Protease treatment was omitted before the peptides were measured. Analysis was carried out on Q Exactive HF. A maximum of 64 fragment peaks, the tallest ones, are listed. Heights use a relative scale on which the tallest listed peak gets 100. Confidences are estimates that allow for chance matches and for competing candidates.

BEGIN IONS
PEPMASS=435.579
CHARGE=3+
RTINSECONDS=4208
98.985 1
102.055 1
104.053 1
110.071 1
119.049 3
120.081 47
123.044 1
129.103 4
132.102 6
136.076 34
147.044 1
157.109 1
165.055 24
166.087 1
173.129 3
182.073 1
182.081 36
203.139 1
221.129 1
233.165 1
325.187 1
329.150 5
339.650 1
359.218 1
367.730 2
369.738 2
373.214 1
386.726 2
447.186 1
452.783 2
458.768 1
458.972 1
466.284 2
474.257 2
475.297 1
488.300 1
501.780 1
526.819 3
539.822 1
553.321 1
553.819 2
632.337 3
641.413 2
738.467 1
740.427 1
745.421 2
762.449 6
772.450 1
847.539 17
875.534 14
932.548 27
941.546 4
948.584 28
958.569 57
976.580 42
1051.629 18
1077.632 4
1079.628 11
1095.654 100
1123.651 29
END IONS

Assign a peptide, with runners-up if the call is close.
1. RQHRALLTFY: confident, 99%

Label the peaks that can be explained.
| m/z | ion |
|---|---|
| 110.071 | imm. H |
| 120.081 | imm. F |
| 136.076 | imm. Y |
| 182.081 | y1 |
| 325.187 | b5^2 |
| 329.150 | y2 |
| 373.214 | b6-NH3^2 |
| 501.780 | y8-H2O^2 |
| 553.321 | b9-H2O^2 |
| 553.819 | b9-NH3^2 |
| 632.337 | b5-NH3 |
| 745.421 | b6-NH3 |
| 762.449 | b6 |
| 847.539 | a7 |
| 875.534 | b7 |
| 948.584 | a8 |
| 958.569 | b8-H2O |
| 976.580 | b8 |
| 1095.654 | a9 |
| 1123.651 | b9 |